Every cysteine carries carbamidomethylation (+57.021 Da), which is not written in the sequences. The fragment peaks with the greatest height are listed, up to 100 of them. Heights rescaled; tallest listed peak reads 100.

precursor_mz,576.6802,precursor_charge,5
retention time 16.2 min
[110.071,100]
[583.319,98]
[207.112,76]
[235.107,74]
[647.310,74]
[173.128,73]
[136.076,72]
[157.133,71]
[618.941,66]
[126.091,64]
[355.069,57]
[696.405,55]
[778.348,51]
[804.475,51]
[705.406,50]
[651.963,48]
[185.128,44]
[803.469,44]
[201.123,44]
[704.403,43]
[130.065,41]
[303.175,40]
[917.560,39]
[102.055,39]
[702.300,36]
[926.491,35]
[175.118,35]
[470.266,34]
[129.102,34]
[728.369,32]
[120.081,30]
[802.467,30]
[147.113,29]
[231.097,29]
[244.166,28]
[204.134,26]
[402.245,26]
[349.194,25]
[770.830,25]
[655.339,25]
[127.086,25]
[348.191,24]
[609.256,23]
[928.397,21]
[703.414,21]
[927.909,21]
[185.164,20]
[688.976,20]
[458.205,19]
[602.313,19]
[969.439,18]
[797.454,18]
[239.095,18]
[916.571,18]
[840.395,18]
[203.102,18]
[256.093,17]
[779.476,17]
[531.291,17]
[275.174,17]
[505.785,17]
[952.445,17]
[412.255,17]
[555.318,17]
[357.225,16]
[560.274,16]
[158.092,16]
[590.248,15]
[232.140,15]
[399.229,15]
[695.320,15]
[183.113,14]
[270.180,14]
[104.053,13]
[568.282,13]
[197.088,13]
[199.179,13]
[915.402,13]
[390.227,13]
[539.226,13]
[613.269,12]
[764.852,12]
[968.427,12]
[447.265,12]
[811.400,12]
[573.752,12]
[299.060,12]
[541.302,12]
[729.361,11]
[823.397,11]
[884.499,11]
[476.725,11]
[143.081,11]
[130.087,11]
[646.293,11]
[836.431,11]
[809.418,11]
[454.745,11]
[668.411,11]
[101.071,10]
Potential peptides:
#1 TVRPELTEVGSK(+42.01)HWAACHMSQEQR [confident, 99%]
PTMs: acetylation on K12; Backbone bonds with an ion: 17 of 23; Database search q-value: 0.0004; Protein: Oligopeptide ABC transporter ATP-binding protein (SCO5479, O86574); Location: 330-353; Protein's organism: Streptomyces coelicolor; Order taken from the database: T1-V2, P4-E5, G10-K12, Q21-E22
Assigned peaks:
110.07  imm H
583.32  b5
647.31  y5
173.13  a2
618.94  y15^3
126.09  imm K(ac)-NH3
696.41  b6
778.35  y6
651.96  y16^3
201.12  b2
303.18  y2
102.06  imm E
702.30  y11^2
926.49  b8
175.12  y1
770.83  y12^2
609.26  y10^2
927.91  y15^2
458.21  y7^2
602.31  b16^3
797.45  b7
357.23  b3
560.27  y4
158.09  y1-NH3
399.23  b7^2
183.11  b2-H2O
104.05  imm M
915.40  y7
390.23  b7-H2O^2
968.43  y16-H2O^2
454.75  b8-H2O^2
668.41  a6
101.07  imm Q

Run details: Sampled organism(s): Streptomyces coelicolor. Recorded for this sample: strain: M145; material: mycelium cells; medium: TSB with 50 mM glucose; time: log phase, 2 days. Proteins were cut into peptides with trypsin. Measured on Q Exactive HF-X (HCD).